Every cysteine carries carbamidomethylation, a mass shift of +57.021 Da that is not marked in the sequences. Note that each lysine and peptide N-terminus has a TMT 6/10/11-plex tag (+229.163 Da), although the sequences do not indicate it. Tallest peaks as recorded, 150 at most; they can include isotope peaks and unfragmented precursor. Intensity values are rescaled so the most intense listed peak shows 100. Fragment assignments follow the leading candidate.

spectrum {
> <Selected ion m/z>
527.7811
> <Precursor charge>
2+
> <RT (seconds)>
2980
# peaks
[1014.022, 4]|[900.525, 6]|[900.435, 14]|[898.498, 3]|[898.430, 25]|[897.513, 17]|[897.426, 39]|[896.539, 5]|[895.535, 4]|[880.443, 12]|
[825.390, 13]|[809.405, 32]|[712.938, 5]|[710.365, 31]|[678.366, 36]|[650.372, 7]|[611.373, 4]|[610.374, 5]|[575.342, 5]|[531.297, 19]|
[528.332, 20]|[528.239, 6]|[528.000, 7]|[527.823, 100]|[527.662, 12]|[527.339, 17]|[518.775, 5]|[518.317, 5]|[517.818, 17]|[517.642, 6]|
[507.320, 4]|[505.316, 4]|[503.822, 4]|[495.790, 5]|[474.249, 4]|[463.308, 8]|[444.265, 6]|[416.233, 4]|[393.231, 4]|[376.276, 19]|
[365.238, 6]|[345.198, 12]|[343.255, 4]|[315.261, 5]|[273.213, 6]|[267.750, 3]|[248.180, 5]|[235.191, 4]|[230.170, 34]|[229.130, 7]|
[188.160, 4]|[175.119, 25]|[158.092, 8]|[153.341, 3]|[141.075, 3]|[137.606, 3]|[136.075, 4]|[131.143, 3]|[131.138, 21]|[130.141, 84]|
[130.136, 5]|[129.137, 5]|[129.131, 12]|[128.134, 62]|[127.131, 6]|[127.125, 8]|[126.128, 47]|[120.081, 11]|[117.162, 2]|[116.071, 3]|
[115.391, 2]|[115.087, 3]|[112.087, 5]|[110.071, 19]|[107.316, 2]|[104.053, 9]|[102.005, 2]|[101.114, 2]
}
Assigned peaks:
- tag reporter, 130.141
- tag reporter, 128.134
- tag reporter, 126.128
- b4, 678.366
- intact tag, 230.170
- b5, 809.405
- y6, 710.365
- y1, 175.119
- tag reporter, 131.138
- b3, 531.297
- tag reporter, 129.131
- b1, 345.198
- b6, 880.443
- imm. F, 120.081
- imm. M, 104.053
- tag reporter, 127.125
- y1-NH3, 158.092
- y2-NH3, 229.130
- a4, 650.372
- tag reporter, 127.131
- b2, 444.265
- tag reporter, 129.137
- imm. R-NH3, 112.087
- tag reporter, 130.136
- precursor-H2O 2+, 518.775
- tag reporter, 131.143
Possible identities:
1. DVSFMAR, firm, 98%
Modified residues: only the fixed ones
Matched intensity: 52%
Bond coverage: 6 of 6
Protein match: Alpha-methylacyl-CoA racemase (SLC45A2, A0ABI7Y157)
Species: Felis catus
Precursor neutral mass: 1053.548 Da
Stretches of unproven order: none

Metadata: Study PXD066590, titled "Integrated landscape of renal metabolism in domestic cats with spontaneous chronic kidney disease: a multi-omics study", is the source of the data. This one is from Felis catus. Recorded for this sample: material: kidney medulla. Proteins were digested with trypsin. Instrument | Orbitrap Fusion Lumos.